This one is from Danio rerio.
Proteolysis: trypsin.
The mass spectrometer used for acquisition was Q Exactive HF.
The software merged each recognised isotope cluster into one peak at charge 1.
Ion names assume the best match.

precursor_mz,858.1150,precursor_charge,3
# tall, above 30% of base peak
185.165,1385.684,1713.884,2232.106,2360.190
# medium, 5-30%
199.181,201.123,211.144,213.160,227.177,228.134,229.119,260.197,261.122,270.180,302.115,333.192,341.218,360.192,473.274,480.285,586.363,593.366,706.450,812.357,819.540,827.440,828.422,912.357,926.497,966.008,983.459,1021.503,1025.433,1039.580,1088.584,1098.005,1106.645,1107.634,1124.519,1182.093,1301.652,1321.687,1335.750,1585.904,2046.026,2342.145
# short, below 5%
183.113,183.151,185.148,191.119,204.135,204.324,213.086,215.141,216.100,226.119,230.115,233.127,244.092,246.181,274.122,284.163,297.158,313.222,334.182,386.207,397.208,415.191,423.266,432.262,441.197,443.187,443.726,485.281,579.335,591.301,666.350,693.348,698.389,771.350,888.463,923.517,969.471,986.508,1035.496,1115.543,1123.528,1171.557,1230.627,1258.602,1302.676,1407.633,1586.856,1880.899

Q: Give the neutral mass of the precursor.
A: Taking the proton mass 1.00728 off the m/z and then multiplying by 3 gives 2571.323 Da.

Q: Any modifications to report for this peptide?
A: Nope.

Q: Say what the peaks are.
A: y2 = 260.197, y3 = 423.266, y4 = 480.285, y5 = 593.366, y6 = 706.450, y7 = 819.540, y10 = 1106.645, y12 = 1335.750, y14 = 1585.904, y17++ = 966.008, y18 = 2046.026, y19 = 2232.106, y21 = 2360.190, b2 = 213.160, b3 = 270.180, b4 = 341.218, b10 = 1124.519, y21-H2O = 2342.145, a2 = 185.165, a4 = 313.222, internal IL-CO = 199.181, internal LT = 215.141, internal IL = 227.177, internal VGA = 228.134, internal TQ = 230.115, internal WD = 302.115

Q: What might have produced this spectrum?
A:
1. LVGAWDSEEHLTQGTEILIGYIK - 99%

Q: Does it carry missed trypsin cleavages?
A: Missed sites: 0.

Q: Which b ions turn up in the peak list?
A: b2, b3, b4 and b10.

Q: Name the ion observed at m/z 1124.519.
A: Ion b10 is the peak at m/z 1124.519: the first 10 residues (LVGAWDSEEH), charge 1+.

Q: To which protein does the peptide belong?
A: Lysozyme g (lygl1, Q6DH80), residues 114 to 136.